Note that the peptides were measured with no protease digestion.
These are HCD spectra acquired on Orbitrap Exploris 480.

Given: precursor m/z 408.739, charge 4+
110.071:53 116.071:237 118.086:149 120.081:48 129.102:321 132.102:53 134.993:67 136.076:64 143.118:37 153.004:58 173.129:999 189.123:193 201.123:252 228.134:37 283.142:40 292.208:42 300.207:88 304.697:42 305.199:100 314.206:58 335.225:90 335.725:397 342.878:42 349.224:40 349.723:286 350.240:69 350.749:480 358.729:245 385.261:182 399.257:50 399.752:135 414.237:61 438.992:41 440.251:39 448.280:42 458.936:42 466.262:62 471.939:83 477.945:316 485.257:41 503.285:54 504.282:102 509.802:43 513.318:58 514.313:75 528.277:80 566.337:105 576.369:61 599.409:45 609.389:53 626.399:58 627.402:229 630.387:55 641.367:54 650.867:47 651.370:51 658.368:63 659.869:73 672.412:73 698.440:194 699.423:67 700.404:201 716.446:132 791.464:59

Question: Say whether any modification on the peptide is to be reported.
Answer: No.

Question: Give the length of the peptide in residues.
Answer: It contains 15 residues.

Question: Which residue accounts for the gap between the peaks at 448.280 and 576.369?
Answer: Gap 128.089: lysine (K), residue mass 128.095.

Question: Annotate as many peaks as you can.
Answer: y1 (132.10); y4 (448.28); y5 (576.37); y7 (791.46); y9^2 (509.80); y10^2 (566.34); y11^2 (630.39); y12^3 (458.94); y13^3 (477.95); b2 (201.12); b13^3 (471.94); a2 (173.13); int. LGDK (414.24)

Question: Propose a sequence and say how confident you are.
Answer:
  SLGDKINLSQKKTSI (99%)

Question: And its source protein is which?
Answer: Coatomer subunit beta (COPB1, P53618, Homo sapiens), residues 939 to 953.

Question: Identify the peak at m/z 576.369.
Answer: The ion y5 accounts for m/z 576.369: the last 5 residues (KKTSI), charge 1+.

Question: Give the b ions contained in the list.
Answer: b2 and b13.

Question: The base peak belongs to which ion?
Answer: The signal at m/z 173.129 is annotated a2: the first 2 residues (SL), charge 1+, minus CO.